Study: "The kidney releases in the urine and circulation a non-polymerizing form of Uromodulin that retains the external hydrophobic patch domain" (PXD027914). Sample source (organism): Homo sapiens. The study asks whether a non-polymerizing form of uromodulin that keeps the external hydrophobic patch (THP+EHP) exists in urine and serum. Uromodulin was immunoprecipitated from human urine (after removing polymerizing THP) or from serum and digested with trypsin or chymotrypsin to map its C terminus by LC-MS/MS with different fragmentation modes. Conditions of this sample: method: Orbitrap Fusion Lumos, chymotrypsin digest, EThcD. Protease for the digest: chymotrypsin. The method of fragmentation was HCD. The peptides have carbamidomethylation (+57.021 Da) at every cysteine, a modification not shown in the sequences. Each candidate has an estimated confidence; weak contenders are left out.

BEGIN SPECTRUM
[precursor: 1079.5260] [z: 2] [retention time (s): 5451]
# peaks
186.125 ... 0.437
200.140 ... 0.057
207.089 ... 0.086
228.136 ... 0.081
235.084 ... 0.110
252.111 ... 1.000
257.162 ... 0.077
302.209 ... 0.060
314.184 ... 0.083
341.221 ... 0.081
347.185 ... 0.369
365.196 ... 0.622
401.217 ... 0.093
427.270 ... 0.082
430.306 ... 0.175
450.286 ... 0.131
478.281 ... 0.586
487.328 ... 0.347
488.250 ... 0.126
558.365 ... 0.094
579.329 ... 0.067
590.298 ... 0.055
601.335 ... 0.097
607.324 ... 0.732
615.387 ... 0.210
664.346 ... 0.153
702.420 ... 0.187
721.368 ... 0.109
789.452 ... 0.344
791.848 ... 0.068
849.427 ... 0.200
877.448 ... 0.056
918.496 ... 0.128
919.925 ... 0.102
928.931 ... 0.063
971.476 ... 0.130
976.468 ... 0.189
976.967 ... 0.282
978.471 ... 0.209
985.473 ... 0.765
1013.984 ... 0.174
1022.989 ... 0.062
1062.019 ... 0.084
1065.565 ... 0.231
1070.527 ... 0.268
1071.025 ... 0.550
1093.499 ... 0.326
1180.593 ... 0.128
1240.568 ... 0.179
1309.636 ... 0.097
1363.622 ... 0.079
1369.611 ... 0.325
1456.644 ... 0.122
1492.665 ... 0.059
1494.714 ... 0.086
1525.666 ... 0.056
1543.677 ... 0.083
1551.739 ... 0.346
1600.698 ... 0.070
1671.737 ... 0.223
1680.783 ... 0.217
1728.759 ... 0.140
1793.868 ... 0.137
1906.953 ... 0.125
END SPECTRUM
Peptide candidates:
1. HNLLEGGQEDFESSGAGKIGL [firm, 99%]
Modified residues: none; Monoisotopic mass: 2157.0338 Da; Matched intensity: 93%; Backbone bonds with an ion: 19 of 20; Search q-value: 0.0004; From protein: Keratin, type I cytoskeletal 9 (KRT9, P35527); Location: 455-475; Measured neutral mass: 2157.037 Da; Order taken from the database: H1-N2
Assignments:
mz,ion
302.209,y3
430.306,y4
487.328,y5
558.365,y6
615.387,y7
702.420,y8
789.452,y9
918.496,y10
1065.565,y11
1180.593,y12
1309.636,y13
1494.714,y15
1551.739,y16
1680.783,y17
1793.868,y18
1906.953,y19
252.111,b2
365.196,b3
478.281,b4
607.324,b5
664.346,b6
721.368,b7
849.427,b8
978.471,b9
1093.499,b10
1240.568,b11
1369.611,b12
1456.644,b13
1543.677,b14
1600.698,b15
1671.737,b16
1728.759,b17
928.931,b18++
985.473,b19++
1013.984,b20++
235.084,b2-NH3
347.185,b3-H2O
590.298,b5-NH3
1525.666,b14-H2O
791.848,b15-H2O++
919.925,b18-H2O++
976.468,b19-H2O++
976.967,b19-NH3++
450.286,a4
579.329,a5
1070.527,precursor-H2O++
1071.025,precursor-NH3++
186.125,int(GK)
200.140,int(NL-CO)
228.136,int(NL)
257.162,int(AGK)
314.184,int(GAGK)
341.221,int(NLL)